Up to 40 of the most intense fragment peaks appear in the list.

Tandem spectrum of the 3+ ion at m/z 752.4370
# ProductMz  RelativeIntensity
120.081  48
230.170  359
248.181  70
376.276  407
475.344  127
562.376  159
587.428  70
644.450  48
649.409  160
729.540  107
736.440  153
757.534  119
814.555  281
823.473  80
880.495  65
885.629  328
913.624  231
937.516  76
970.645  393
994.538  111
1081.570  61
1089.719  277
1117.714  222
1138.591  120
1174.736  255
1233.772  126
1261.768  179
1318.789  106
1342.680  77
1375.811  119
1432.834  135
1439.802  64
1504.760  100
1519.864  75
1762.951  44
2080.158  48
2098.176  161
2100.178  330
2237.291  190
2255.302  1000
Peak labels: 120.08 is F immonium, 230.17 is intact tag, 376.28 is y_1, 475.34 is y_2, 562.38 is y_3, 649.41 is y_4, 736.44 is y_5, 1519.86 is b_8, 1762.95 is b_11-H2O, 2255.30 is prec
Proposed peptides: {"(tmt)-TMK(tmt)M(ox)IHFRSSSVK(tmt)": "50%", "(tmt)-TM(ox)K(tmt)MIHFRSSSVK(tmt)": "40%"}
These differ only in where the modification sits.
Protein: FERM domain-containing protein 3 (FRMD3, A2A2Y4) | Neutral mass: 2254.289 Da

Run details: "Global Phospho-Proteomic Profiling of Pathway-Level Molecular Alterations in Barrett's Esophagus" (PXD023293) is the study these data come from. In terms of species, the sample is from Homo sapiens. Conditions of this sample: material: esophageal biopsy; multiplexed: Barrett's esophagus, paired adjacent normal and non-Barrett's control biopsies. Enzyme: trypsin. The peptides were measured on Q Exactive HF-X. The peak lists were processed by MaxQuant, which moves fragments of known charge to their 1+ m/z.